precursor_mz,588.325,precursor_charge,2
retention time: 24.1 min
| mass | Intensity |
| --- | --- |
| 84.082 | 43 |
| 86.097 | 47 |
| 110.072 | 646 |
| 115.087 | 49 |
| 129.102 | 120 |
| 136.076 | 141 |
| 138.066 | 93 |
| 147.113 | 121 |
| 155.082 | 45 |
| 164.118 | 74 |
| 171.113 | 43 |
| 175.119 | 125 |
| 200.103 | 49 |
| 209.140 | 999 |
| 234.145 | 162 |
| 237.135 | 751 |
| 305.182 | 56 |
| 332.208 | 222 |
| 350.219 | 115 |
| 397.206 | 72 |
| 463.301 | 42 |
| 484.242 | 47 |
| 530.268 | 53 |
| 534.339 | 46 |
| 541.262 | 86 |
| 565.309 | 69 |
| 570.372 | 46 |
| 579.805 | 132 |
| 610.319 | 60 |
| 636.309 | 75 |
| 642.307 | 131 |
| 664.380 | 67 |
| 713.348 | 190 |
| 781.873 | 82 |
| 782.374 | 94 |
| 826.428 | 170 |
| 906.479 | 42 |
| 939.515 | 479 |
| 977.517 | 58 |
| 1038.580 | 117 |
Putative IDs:
1. HVLLATGSYSK (0.99)
Molecular formula: C53H86N14O16; Explained intensity: 81%; Residues whose order the peaks leave open: none
Fragment annotation:
immonium K-17 84.082
immonium L/I 86.097
immonium H 110.072
y1-18 129.102
immonium Y 136.076
y1 147.113
a2 209.140
y2 234.145
b2 237.135
b3-18 332.208
b3 350.219
y3 397.206
b4 463.301
y4 484.242
b5 534.339
y5 541.262
parent-17^2 579.805
y6 642.307
y7 713.348
y8 826.428
y9 939.515
y10 1038.580

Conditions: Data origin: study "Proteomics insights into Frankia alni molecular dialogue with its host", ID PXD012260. Sample from Frankia alni ACN14a. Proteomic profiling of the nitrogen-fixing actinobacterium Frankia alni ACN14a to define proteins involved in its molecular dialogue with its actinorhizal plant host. Sample details: strain: ACN14a. Proteins were cut into peptides with trypsin. Acquisition instrument: Q Exactive.